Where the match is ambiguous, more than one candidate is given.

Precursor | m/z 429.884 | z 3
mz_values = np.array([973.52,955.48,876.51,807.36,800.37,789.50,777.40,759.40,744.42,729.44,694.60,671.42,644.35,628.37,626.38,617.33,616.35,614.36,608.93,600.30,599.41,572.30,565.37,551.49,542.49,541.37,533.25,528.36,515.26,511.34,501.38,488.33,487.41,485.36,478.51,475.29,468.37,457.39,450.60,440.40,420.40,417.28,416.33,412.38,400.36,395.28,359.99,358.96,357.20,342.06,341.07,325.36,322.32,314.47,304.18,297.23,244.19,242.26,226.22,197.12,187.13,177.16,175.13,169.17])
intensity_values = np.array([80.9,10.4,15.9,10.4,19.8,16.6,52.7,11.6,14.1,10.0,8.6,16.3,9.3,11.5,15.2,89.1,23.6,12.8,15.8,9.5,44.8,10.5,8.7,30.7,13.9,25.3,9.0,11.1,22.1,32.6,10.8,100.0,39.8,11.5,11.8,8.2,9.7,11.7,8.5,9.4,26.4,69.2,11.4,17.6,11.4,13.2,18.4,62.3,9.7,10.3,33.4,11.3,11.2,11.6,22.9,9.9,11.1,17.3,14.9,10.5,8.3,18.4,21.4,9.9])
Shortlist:
* ADKPVC[+57.0215]EALER: almost certain
Modified residues: carbamidomethylation on C6
Chemical formula: C53H90N16O19S
Theoretical neutral mass: 1286.6289 Da
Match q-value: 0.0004
Observed mass: 1286.630 Da
Order not fixed by the main ion series: none
Identified fragments: y_1 (175.13) | b_2 (187.13) | b_3-H2O (297.23) | y_2 (304.18) | b_4-NH3 (395.28) | y_3 (417.28) | y_8²⁺ (487.41) | y_4 (488.33) | b_5 (511.34) | y_9²⁺ (551.49) | y_10²⁺ (608.93) | y_5 (617.33) | b_6 (671.42) | y_6 (777.40) | b_7 (800.37) | y_7 (876.51) | y_8 (973.52)

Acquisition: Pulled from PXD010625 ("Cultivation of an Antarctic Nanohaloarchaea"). The digest was prepared with trypsin. Analysis was carried out on Orbitrap Fusion Lumos. Fragment m/z values are accurate only to about 0.5.